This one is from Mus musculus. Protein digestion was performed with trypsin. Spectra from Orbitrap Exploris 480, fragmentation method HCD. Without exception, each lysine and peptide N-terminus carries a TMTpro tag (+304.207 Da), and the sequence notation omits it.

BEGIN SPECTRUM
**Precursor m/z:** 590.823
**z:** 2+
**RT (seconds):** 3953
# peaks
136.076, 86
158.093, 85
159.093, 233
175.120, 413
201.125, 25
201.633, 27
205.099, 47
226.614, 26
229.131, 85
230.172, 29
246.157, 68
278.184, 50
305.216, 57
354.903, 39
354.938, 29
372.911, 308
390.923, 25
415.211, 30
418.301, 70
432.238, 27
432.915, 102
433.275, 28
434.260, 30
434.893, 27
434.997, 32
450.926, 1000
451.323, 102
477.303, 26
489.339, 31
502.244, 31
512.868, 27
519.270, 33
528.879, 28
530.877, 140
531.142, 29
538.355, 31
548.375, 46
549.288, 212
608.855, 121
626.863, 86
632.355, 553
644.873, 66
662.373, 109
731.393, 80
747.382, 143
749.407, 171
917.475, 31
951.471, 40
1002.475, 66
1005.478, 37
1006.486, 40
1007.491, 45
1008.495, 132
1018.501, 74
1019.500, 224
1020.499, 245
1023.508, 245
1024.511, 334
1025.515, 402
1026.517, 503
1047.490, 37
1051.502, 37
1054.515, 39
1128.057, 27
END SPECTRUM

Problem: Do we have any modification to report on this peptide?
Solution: Negative.

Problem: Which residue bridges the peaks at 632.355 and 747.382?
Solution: The spacing of 115.027 matches aspartate (D), whose residue mass is 115.027.

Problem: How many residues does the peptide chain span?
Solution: Residues: 7.

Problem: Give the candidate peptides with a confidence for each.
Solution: EDLSWAR, 0.99

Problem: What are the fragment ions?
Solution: 175.120 -> y1 +R, 246.157 -> y2 +A, 432.238 -> y3 +W, 519.270 -> y4 +S, 632.355 -> y5 +L, 747.382 -> y6 +D, 434.260 -> b1 +E, 549.288 -> b2 +D, 662.373 -> b3 +L, 749.407 -> b4 +S, 158.093 -> y1-NH3, 229.131 -> y2-NH3, 415.211 -> y3-NH3, 502.244 -> y4-NH3, 731.393 -> b4-H2O, 917.475 -> b5-H2O, 159.093 -> imm W, 305.216 -> intact tag

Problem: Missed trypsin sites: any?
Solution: Zero missed sites.